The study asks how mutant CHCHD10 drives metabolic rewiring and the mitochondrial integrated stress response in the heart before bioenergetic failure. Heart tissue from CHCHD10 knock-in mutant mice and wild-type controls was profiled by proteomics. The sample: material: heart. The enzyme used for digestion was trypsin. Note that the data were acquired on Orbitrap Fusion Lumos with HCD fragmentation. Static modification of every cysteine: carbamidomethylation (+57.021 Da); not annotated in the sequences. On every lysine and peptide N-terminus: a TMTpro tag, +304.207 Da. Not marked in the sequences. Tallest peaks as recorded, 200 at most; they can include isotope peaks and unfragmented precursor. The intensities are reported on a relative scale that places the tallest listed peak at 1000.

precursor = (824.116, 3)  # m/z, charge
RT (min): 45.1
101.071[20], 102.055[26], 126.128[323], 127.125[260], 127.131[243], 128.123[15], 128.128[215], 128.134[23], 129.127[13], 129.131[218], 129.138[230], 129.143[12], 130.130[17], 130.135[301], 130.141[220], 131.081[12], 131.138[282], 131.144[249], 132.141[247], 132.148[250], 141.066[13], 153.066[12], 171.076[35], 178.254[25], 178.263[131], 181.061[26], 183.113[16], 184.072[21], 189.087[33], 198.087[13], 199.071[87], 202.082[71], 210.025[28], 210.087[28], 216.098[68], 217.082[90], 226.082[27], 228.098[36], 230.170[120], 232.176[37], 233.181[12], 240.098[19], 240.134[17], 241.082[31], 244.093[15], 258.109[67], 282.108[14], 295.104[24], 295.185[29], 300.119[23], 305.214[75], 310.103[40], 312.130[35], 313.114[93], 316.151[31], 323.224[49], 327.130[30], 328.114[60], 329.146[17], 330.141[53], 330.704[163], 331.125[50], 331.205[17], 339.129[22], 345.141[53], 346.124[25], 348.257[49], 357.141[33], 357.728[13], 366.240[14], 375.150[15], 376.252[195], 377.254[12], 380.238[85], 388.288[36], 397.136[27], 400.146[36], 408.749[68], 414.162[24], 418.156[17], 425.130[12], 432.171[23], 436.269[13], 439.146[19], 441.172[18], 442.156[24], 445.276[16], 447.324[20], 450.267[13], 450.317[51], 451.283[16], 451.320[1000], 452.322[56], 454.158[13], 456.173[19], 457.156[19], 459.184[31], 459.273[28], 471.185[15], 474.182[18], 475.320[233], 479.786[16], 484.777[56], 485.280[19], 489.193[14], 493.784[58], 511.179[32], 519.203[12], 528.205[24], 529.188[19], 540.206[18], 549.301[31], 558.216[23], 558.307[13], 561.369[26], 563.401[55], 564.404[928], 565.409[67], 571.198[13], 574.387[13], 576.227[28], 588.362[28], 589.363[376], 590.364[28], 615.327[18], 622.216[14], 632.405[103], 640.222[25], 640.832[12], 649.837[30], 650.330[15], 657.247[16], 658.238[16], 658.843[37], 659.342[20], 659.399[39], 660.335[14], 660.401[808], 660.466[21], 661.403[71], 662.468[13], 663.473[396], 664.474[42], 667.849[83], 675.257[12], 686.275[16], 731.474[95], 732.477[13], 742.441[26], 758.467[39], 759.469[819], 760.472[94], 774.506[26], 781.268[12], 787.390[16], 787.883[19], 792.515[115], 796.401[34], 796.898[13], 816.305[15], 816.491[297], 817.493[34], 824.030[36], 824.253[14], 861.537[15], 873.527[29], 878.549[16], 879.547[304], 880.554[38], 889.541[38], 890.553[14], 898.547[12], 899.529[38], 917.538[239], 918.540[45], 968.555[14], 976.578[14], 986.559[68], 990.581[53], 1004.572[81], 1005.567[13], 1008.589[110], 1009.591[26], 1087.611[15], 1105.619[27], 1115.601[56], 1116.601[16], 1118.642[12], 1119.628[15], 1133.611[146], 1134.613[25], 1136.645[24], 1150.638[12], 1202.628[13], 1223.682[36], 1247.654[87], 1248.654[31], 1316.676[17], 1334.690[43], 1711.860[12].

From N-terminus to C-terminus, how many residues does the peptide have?
A total of 18 residues.

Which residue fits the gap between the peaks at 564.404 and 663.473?
The match is valine (V): gap 99.069, residue mass 99.068.

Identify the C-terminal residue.
Lysine [K].

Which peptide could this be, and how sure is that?
AVNAVGTSENSQESEVIK [secure]

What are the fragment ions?
m/z 451.32: y1
m/z 564.40: y2
m/z 663.47: y3
m/z 792.52: y4
m/z 879.55: y5
m/z 1008.59: y6
m/z 1136.65: y7
m/z 1223.68: y8
m/z 1711.86: y13
m/z 376.25: b1
m/z 475.32: b2
m/z 589.36: b3
m/z 660.40: b4
m/z 759.47: b5
m/z 816.49: b6
m/z 917.54: b7
m/z 1004.57: b8
m/z 1133.61: b9
m/z 1247.65: b10
m/z 1334.69: b11
m/z 774.51: y4-H2O
m/z 861.54: y5-H2O
m/z 990.58: y6-H2O
m/z 1118.64: y7-H2O
m/z 1119.63: y7-NH3
m/z 742.44: b5-NH3
m/z 899.53: b7-H2O
m/z 986.56: b8-H2O
m/z 1115.60: b9-H2O
m/z 1316.68: b11-H2O
m/z 348.26: a1
m/z 447.32: a2
m/z 561.37: a3
m/z 632.41: a4
m/z 731.47: a5
m/z 889.54: a7
m/z 976.58: a8
m/z 1105.62: a9
m/z 171.08: internal TS-H2O
m/z 184.07: internal NS-H2O
m/z 189.09: internal TS
m/z 198.09: internal SQ-H2O
m/z 199.07: internal SE-H2O
m/z 202.08: internal NS
m/z 216.10: internal SQ
m/z 217.08: internal SE
m/z 226.08: internal EN-H2O
m/z 240.10: internal QE-H2O
m/z 244.09: internal EN
m/z 258.11: internal QE
m/z 312.13: internal NSQ-H2O
m/z 313.11: internal SEN-H2O
m/z 316.15: internal SEV
m/z 327.13: internal SQE-H2O
m/z 328.11: internal ESE-H2O
m/z 330.14: internal NSQ
m/z 331.13: internal SEN
m/z 345.14: internal SQE
m/z 346.12: internal ESE
m/z 375.15: internal GTSE
m/z 418.16: internal SENS
m/z 432.17: internal TSEN
m/z 459.18: internal ENSQ
m/z 474.18: internal QESE
m/z 101.07: Imm-Q
m/z 102.06: Imm-E
m/z 305.21: intact tag
m/z 126.13: reporter ion
m/z 127.13: reporter ion
m/z 127.13: reporter ion
m/z 128.12: reporter ion
m/z 128.13: reporter ion
m/z 128.13: reporter ion
m/z 129.13: reporter ion
m/z 129.13: reporter ion
m/z 129.14: reporter ion
m/z 129.14: reporter ion
m/z 130.13: reporter ion
m/z 130.14: reporter ion
m/z 130.14: reporter ion
m/z 131.14: reporter ion
m/z 131.14: reporter ion
m/z 132.14: reporter ion
m/z 132.15: reporter ion
m/z 377.25: b1 13C
m/z 452.32: y1 13C
m/z 565.41: y2 13C
m/z 590.36: b3 13C
m/z 661.40: b4 13C
m/z 664.47: y3 13C
m/z 732.48: a5 13C
m/z 760.47: b5 13C
m/z 817.49: b6 13C
m/z 880.55: y5 13C
m/z 918.54: b7 13C
m/z 1005.57: b8 13C
m/z 1009.59: y6 13C
m/z 1116.60: b9-H2O 13C
m/z 1134.61: b9 13C
m/z 1248.65: b10 13C

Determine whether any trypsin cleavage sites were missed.
None present.

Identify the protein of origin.
Myomesin 2 (Myom2, Q14BI5), residues 686 to 703.

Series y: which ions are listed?
y1, y2, y3, y4, y5, y6, y7, y8 and y13.